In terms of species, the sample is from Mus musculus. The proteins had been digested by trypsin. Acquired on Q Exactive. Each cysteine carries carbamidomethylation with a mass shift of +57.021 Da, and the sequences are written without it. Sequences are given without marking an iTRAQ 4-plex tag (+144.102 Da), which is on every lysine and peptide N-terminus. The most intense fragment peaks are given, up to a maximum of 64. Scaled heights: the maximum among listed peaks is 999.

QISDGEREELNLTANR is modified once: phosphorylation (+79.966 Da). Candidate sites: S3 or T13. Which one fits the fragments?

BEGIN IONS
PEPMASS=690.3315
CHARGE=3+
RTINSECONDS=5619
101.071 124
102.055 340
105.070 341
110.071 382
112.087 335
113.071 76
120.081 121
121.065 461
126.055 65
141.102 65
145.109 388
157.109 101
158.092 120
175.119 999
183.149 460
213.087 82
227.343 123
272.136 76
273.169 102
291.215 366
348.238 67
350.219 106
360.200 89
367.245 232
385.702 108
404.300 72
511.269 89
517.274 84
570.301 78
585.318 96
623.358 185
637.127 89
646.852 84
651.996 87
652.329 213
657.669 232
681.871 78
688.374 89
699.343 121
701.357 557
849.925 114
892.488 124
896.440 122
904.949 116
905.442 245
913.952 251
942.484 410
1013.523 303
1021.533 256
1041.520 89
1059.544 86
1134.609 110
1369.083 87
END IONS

QIS(ph)DGEREELNLTANR, with S3 as the site. y6 at 688.374, y12++ at 701.357 and y9 at 1059.544 will fit S3 but will not fit T13.

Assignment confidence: almost certain
Identified fragments: y1 at 175.119, y3 at 360.200, y6 at 688.374, y9 at 1059.544, y12++ at 701.357, b1 at 273.169, y1-H2O at 157.109, y1-NH3 at 158.092, y2-NH3 at 272.136, y15-H3PO4++ at 849.925, b4-H3PO4 at 570.301, b8-H3PO4 at 1041.520, b11-H3PO4++ at 699.343, precursor-H3PO4+++ at 657.669, Q immonium at 101.071, E immonium at 102.055, R-NH3 immonium at 112.087, tag ion at 145.109